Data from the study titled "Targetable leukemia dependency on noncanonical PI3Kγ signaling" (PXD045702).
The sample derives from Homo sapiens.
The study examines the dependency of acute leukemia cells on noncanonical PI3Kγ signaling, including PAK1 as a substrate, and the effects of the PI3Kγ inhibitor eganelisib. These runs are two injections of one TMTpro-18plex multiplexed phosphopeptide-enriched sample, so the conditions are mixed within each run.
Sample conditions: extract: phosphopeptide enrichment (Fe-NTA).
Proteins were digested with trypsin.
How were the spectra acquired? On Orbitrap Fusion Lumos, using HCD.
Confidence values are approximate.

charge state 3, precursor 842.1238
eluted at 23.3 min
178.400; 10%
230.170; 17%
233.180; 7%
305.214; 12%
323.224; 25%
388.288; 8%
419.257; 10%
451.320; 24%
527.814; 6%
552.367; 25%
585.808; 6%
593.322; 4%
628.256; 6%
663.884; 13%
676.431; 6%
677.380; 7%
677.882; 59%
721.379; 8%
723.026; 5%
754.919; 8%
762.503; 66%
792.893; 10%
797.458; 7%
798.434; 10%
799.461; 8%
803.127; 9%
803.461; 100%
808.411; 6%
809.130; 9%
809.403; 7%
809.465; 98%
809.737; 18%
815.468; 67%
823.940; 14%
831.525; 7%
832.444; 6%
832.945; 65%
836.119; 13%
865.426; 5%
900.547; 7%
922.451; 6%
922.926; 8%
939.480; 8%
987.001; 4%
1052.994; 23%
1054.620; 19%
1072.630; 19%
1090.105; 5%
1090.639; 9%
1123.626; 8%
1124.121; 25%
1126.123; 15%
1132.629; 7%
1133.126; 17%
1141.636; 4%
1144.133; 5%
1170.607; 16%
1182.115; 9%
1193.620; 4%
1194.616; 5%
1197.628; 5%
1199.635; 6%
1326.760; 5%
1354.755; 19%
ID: [TMTpro]-NSSQSGGK[TMTpro]PGSS[Phospho]PITK[TMTpro] 0.98
PTMs: a TMTpro tag on the N-terminus, a TMTpro tag on K8, phosphorylation on S12 and a TMTpro tag on K16 | Molecular formula: C86[13C]21H182N23[15N]6O37P | Calculated monoisotopic mass: 2523.3516 Da | Mass error: -0.8 ppm | Protein: Mediator of RNA polymerase II transcription subunit 1 (MED1, Q15648) | Position in protein: 1145-1160 | Protein's organism: Homo sapiens | Residues whose order the peaks leave open: P9-G10, P13-I14
Annotated peaks:
ion	m/z
precursor-98^3	809.465
y4	762.503
b12-98^2	832.945
b8^2	677.882
y2	552.367
y1	451.320
b8	1354.755
y8-98	1072.630
y8	1170.607
precursor-18^3	836.119
cleaved tag	305.214
b11^2	798.434
b1	419.257
b10^2	754.919
b4	721.379
y5-98	831.525
b7	922.451
y8^2	585.808
b5	808.411
b6	865.426
a8	1326.760
b3	593.322
b14^2	987.001